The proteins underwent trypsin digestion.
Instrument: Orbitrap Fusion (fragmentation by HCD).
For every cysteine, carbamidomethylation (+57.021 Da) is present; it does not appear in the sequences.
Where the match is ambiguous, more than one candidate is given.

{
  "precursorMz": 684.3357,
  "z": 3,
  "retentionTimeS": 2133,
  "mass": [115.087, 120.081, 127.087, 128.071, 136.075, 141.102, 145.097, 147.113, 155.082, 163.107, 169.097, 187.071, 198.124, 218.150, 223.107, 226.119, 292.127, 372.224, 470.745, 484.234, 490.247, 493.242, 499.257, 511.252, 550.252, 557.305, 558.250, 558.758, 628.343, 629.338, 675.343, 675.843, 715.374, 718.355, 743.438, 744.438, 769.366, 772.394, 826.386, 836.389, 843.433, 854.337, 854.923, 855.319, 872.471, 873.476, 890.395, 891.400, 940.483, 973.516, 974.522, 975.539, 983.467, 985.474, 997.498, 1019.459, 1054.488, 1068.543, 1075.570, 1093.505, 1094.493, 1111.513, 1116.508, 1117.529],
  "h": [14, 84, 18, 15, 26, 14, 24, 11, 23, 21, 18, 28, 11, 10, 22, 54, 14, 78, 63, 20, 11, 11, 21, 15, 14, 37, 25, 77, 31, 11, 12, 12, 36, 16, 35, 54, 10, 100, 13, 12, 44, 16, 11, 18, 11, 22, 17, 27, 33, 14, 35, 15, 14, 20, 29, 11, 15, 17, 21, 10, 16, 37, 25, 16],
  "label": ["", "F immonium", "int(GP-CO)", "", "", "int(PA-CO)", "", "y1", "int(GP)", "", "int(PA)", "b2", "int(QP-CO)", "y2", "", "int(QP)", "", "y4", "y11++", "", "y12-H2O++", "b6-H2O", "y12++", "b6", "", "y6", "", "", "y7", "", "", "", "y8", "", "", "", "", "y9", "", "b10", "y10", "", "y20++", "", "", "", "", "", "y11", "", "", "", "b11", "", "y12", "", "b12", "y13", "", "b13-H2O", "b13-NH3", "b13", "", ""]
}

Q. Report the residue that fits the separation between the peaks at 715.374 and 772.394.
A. The two peaks differ by 57.020; this matches glycine (G), residue mass 57.021.

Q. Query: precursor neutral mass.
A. 2049.985 Da, where the mass equals 3 times (m/z − 1.00728).

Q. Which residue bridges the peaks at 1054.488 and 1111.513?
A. The two peaks differ by 57.025; this matches glycine (G), residue mass 57.021.

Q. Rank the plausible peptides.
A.
#1 GEVGPAGPNGFAGPAGSAGQPGAK, probability 99%

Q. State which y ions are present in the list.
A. y1, y2, y4, y6, y7, y8, y9, y10, y11, y12, y13 and y20.